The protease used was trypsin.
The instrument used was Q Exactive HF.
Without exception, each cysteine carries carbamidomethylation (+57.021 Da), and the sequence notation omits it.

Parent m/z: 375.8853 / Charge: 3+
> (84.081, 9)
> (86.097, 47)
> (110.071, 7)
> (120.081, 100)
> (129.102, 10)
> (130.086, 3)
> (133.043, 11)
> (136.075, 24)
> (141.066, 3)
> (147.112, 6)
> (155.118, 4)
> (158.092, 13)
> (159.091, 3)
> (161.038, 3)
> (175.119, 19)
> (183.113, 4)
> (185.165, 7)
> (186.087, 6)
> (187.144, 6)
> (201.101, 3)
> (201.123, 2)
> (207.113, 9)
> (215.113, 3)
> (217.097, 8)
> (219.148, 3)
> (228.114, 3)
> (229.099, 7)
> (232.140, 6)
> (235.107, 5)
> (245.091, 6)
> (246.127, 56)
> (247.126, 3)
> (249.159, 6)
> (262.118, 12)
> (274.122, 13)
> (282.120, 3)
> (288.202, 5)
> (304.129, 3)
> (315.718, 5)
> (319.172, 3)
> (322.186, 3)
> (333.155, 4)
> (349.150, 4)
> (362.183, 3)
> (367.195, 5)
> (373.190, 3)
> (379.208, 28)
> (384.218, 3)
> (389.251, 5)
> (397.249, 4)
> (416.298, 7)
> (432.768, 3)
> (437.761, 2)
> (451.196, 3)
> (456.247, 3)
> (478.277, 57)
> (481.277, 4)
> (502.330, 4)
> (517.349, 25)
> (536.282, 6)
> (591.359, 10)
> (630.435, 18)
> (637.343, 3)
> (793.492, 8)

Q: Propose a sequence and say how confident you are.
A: FNAYITLRK (0.99)

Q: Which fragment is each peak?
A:
  147.112 y1
  416.298 y3
  517.349 y4
  630.435 y5
  315.718 y5^2
  793.492 y6
  397.249 y6^2
  432.768 y7^2
  262.118 b2
  333.155 b3
  129.102 y1-H2O
  130.086 y1-NH3
  481.277 y8-NH3^2
  245.091 b2-NH3
  158.092 int(NA-CO)
  186.087 int(NA)
  207.113 int(AY-CO)
  235.107 int(AY)
  349.150 int(NAY)
  84.081 Imm-K-NH3
  86.097 Imm-L/I
  120.081 Imm-F
  136.075 Imm-Y

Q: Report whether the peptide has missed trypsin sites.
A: The chain stayed uncut after R8, which makes 1.

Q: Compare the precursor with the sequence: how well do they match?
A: Calculation gives m/z 375.8854, hence an error of -0.1 ppm.